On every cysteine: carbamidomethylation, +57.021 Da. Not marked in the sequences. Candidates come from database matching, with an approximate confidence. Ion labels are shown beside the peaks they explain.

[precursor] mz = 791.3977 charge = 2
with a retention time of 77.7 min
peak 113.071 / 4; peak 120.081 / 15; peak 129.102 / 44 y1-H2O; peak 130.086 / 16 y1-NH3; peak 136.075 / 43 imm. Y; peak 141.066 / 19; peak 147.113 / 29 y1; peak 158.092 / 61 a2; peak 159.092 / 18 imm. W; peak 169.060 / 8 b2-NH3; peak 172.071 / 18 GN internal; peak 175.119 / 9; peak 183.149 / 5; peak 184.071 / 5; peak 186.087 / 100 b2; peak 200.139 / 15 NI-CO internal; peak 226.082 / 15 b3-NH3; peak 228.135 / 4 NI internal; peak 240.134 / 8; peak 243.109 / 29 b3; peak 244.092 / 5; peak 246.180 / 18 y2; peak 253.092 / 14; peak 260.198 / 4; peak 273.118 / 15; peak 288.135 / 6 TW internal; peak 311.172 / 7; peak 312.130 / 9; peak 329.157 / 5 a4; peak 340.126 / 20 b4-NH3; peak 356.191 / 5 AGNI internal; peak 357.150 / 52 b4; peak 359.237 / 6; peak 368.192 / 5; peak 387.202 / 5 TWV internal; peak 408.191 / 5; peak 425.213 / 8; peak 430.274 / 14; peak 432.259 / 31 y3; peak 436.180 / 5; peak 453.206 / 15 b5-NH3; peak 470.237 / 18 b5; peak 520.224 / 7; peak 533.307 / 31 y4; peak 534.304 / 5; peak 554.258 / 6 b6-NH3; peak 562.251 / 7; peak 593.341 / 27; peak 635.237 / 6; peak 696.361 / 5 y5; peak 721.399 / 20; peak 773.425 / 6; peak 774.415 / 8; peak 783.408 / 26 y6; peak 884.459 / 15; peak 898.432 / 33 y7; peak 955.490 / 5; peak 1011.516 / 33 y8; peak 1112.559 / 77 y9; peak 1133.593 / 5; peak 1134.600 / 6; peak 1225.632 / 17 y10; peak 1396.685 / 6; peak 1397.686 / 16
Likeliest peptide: NAGNITLDSYTWVK
Reliability: firm
Mods: none | Elemental formula: C71H108N18O23 | Monoisotopic mass: 1580.7835 Da | Precursor error: -1.7 ppm | Intensity explained: 73% | Cleavages seen: 12 of 13 | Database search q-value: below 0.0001 | Species: Streptococcus mutans | Precursor neutral mass: 1580.781 Da

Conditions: Organism: Streptococcus mutans serotype C. Sample details: material: cytoplasmic membrane; medium: Terleckyj defined medium; genotype: srtA deletion. Digestion enzyme: trypsin. Spectrometer: Q Exactive HF.